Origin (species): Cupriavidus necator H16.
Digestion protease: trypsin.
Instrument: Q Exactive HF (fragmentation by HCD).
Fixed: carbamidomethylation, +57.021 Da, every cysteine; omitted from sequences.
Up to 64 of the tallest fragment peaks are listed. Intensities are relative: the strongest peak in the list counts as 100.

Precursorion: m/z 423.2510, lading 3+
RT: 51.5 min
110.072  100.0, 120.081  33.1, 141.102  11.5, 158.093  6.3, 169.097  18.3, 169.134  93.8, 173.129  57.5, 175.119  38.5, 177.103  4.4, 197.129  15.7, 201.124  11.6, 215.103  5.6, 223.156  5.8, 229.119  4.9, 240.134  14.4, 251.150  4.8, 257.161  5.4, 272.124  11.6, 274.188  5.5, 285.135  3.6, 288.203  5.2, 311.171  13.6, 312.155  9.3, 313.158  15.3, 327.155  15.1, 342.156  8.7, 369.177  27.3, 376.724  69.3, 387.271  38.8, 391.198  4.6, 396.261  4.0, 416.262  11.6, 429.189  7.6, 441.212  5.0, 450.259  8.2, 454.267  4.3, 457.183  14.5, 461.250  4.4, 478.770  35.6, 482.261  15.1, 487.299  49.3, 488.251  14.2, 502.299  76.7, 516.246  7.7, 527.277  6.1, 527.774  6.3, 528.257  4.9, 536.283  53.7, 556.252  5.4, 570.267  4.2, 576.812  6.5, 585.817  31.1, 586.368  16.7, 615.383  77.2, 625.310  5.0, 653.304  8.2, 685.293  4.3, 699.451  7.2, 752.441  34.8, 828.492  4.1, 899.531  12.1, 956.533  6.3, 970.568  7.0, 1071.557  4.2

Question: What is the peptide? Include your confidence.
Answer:
  SLPAAELVAQLR (secure)

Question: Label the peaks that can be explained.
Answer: a2 at 173.129 | y4 at 487.299 | y1 at 175.119 | y5 at 586.368 | y8 at 899.531 | y3 at 416.262 | b2 at 201.124 | y6 at 699.451 | y9 at 970.568 | y1-NH3 at 158.093 | y2 at 288.203 | y7 at 828.492

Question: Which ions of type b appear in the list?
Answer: b2.

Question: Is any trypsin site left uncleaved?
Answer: Missed cleavages: none.